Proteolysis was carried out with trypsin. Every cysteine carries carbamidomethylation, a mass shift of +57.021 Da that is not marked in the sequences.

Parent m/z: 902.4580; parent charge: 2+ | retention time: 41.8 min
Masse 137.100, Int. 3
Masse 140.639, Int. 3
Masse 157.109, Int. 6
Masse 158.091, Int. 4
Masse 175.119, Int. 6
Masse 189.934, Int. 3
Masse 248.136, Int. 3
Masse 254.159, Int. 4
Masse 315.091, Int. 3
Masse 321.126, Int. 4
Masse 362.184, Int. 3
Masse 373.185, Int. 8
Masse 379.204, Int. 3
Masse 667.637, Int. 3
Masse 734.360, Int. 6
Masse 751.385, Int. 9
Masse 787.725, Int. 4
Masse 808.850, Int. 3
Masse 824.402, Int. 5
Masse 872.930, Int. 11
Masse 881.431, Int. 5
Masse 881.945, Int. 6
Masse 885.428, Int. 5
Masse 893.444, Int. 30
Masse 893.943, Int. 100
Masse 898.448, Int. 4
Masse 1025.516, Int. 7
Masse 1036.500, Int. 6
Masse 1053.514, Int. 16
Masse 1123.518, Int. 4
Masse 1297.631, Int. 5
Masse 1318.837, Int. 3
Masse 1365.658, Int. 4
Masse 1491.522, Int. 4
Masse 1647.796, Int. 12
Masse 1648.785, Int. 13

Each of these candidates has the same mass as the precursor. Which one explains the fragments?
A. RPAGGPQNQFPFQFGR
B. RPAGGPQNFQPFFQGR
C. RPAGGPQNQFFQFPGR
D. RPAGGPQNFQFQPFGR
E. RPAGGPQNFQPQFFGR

A, that is, RPAGGPQNQFPFQFGR. b and y ion matches: 10 for A, 8 for B, 8 for C, 8 for D and 8 for E.

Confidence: 99%
Ion assignments: 893.94 [prec-NH3^2]; 893.44 [prec-H2O^2]; 1053.51 [b10]; 1647.80 [y15]; 751.39 [y6]; 373.19 [int QFP]; 1025.52 [a10]; 1036.50 [b10-NH3]; 175.12 [y1]; 157.11 [y1-H2O]; 734.36 [y6-NH3]; 1297.63 [b12]; 824.40 [y15^2]; 881.43 [y7-NH3]; 1365.66 [y11]; 158.09 [y1-NH3]; 898.45 [y7]; 254.16 [b2]; 1123.52 [y9-NH3]; 362.18 [y3-NH3]; 379.20 [y3]